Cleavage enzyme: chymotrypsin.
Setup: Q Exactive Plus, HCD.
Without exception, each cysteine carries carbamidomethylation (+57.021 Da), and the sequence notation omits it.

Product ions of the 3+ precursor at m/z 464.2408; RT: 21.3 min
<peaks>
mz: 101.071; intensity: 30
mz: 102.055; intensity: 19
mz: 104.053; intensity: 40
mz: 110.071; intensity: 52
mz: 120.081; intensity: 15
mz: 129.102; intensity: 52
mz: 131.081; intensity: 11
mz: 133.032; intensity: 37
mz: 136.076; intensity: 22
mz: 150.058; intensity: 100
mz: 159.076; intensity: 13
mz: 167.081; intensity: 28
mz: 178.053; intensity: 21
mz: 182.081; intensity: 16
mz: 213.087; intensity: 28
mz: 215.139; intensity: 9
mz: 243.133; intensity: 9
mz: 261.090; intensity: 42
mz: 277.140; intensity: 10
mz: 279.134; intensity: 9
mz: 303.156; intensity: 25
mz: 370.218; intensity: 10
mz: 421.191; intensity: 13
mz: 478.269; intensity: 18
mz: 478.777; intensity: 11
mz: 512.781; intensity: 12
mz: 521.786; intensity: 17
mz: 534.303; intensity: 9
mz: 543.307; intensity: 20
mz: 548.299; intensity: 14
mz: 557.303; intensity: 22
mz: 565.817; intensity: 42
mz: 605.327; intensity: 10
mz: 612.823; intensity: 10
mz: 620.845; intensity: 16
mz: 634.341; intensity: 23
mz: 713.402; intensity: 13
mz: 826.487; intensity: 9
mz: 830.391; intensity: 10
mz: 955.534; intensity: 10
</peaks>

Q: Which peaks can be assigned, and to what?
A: 150.058 [y1+] | 370.218 [b3+] | 713.402 [b6+] | 826.487 [b7+] | 955.534 [b8+] | 478.269 [b8++] | 521.786 [b9++] | 557.303 [b10++] | 261.090 [y2-NH3+] | 512.781 [b9-H2O++] | 548.299 [b10-H2O++] | 612.823 [b11-NH3++] | 101.071 [immonium Q] | 102.055 [immonium E] | 104.053 [immonium M]

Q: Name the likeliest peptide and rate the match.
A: VNRSKQLESAQM
Certainty: 0.99
Other contenders: none

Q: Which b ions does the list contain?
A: b3, b6, b7, b8, b9 and b10.

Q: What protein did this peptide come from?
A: Kinesin heavy chain isoform 5C (KIF5C, O60282), residues 602 to 613.

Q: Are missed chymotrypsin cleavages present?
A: Total missed: 1 (after L7).